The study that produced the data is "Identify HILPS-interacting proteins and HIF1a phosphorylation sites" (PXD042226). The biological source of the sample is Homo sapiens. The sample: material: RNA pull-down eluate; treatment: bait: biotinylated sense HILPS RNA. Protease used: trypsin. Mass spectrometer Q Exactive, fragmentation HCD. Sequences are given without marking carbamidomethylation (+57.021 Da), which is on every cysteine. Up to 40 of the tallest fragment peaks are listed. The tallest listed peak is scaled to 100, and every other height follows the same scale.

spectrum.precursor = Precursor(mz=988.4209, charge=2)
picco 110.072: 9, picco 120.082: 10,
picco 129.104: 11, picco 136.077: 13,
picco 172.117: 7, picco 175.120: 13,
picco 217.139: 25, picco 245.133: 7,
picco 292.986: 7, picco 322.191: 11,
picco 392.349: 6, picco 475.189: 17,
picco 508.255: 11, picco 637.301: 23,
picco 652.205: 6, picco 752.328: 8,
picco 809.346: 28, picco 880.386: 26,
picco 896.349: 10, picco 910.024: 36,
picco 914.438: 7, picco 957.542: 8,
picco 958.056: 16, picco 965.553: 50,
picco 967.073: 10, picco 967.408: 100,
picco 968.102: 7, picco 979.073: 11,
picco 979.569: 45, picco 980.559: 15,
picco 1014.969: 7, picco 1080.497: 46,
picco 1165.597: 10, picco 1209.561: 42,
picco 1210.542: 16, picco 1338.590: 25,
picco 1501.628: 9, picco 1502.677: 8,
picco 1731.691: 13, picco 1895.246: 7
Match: MLDDYEEISAGDEGEFR
Confidence: 0.99
PTMs: none
Chemical formula: C83H122N20O34S
Share of listed intensity explained: 59%
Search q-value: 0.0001
Fragment matches:
immonium F: 120.082
immonium Y: 136.077
y1+: 175.120
a2+: 217.139
b2+: 245.133
y2+: 322.191
b4+: 475.189
y4+: 508.255
y5+: 637.301
y6+: 752.328
y7+: 809.346
y8+: 880.386
b7+: 896.349
y9+: 967.408
y10+: 1080.497
y11+: 1209.561
y12+: 1338.590
y13+: 1501.628
y15+: 1731.691